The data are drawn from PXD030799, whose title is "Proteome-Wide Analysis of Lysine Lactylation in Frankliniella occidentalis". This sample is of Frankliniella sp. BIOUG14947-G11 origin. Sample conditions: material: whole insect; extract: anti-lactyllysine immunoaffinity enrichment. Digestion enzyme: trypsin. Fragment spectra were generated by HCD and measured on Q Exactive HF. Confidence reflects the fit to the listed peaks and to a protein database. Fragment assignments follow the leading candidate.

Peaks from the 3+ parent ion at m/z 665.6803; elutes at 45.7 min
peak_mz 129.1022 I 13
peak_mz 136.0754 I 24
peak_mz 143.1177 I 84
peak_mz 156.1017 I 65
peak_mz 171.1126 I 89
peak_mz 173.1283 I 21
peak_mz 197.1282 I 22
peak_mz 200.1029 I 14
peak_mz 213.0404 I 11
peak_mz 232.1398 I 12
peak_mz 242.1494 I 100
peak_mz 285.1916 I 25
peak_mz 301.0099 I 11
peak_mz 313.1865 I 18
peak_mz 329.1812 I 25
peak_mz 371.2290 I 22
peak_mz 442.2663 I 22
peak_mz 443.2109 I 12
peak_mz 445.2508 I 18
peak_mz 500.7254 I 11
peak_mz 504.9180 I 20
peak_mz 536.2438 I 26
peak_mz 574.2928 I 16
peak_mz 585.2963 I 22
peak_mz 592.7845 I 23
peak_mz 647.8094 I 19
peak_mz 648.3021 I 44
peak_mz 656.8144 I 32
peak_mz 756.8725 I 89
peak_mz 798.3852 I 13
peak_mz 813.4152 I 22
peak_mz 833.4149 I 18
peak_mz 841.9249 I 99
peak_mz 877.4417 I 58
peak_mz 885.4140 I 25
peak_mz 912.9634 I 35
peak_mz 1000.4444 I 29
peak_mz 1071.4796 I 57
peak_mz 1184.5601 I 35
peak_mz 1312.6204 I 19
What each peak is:
mz,ion
232.14,y2
445.25,y4
574.29,y5
798.39,y7
885.41,y8
443.21,y8 2+
1000.44,y9
500.73,y9 2+
1071.48,y10
536.24,y10 2+
1184.56,y11
592.78,y11 2+
1312.62,y12
656.81,y12 2+
756.87,y13 2+
813.42,y14 2+
841.92,y15 2+
877.44,y16 2+
585.30,y16 3+
912.96,y17 2+
171.11,b2
242.15,b3
313.19,b4
647.81,y12-H2O 2+
648.30,y12-NH3 2+
833.41,y15-NH3 2+
143.12,a2
285.19,a4
200.10,internal AAG
329.18,internal K[+72.0211]Q
371.23,internal GLK[+72.0211]
442.27,internal LK[+72.0211]Q
Putative peptide: GLAAGLK[+72.0211]QIADSSHENVGR (90%)
Molecular formula: C83H139N27O30
Precursor mass error: +0.5 ppm
Intensity explained: 86%
Backbone bonds with an ion: 14 of 18
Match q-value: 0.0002
Precursor neutral mass: 1994.019 Da